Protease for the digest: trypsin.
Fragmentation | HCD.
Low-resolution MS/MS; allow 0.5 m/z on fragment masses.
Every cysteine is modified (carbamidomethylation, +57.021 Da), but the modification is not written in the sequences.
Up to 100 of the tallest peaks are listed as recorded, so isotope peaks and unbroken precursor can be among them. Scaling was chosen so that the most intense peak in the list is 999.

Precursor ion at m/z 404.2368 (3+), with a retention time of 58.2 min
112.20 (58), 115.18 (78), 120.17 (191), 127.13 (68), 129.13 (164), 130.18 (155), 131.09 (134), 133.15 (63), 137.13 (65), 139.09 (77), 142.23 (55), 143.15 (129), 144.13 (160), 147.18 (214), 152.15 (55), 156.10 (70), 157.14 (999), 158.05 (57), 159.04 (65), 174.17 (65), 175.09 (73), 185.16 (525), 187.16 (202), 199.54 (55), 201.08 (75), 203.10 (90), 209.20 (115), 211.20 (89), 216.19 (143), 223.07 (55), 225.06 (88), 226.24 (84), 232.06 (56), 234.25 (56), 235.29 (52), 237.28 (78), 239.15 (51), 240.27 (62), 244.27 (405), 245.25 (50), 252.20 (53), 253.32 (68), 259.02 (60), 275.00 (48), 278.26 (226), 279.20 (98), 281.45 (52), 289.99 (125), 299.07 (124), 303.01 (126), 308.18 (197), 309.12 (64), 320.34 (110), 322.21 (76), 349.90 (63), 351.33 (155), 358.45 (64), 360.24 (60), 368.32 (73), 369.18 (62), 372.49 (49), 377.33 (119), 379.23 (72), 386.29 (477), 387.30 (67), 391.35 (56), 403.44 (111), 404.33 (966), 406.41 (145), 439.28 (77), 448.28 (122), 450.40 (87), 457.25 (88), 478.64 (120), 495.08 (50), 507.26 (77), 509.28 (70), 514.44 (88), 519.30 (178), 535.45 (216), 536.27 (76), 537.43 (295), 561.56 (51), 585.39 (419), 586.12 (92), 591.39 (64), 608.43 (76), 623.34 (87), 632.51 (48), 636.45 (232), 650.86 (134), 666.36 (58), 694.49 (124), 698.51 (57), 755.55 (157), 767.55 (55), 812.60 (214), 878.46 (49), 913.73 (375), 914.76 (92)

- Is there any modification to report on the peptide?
  No, none.

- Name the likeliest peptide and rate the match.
  LAITGGIAHVMK (99%)

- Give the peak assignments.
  {"147.18": "y1", "157.14": "a2", "185.16": "b2", "278.26": "y2", "377.33": "y3", "457.25": "y9++", "585.39": "y5", "608.43": "b7-H2O", "698.51": "y6", "755.55": "y7", "812.60": "y8", "913.73": "y9", "914.76": "y9 M+1"}

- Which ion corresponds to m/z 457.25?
  At m/z 457.25: y9++, corresponding to the last 9 residues (TGGIAHVMK), charge 2+.

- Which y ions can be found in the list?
  y1, y2, y3, y5, y6, y7, y8 and y9.